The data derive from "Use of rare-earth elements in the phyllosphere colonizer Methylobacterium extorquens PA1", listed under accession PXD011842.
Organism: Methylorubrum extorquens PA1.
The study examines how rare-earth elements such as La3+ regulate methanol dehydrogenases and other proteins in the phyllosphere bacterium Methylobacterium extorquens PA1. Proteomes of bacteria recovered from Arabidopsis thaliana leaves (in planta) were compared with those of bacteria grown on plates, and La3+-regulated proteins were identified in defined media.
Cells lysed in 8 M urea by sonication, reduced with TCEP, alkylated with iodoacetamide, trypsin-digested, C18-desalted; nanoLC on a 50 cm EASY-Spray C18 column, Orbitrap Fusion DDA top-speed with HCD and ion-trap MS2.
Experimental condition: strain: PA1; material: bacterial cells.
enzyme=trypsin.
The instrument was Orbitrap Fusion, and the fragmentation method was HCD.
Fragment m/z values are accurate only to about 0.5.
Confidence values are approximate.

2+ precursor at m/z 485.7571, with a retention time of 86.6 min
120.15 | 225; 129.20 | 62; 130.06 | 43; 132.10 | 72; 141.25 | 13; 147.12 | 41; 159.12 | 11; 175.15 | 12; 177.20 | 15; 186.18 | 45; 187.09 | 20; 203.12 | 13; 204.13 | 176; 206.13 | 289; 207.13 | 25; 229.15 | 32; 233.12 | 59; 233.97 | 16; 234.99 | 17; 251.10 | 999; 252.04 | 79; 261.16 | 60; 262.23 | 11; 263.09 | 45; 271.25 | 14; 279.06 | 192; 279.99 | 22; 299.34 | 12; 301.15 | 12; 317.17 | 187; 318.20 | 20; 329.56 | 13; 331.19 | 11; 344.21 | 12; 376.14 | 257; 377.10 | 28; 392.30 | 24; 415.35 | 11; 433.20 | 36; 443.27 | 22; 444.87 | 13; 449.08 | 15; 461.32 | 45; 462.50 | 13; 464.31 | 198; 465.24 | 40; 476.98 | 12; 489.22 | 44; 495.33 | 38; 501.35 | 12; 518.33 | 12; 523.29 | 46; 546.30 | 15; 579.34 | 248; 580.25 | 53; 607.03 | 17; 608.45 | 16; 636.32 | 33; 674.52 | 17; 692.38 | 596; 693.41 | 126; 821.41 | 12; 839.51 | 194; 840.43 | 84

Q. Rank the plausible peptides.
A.
* MFLDFLGK	0.99

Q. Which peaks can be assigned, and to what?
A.
m/z 120.15: F immonium
m/z 129.20: y1-H2O
m/z 147.12: y1
m/z 186.18: y2-H2O
m/z 204.13: y2
m/z 251.10: a2
m/z 261.16: b2-H2O
m/z 279.06: b2
m/z 317.17: y3
m/z 392.30: b3
m/z 464.31: y4
m/z 465.24: y4 iso1
m/z 489.22: b4-H2O
m/z 579.34: y5
m/z 580.25: y5 iso1
m/z 636.32: b5-H2O
m/z 692.38: y6
m/z 693.41: y6 iso1
m/z 839.51: y7
m/z 840.43: y7 iso1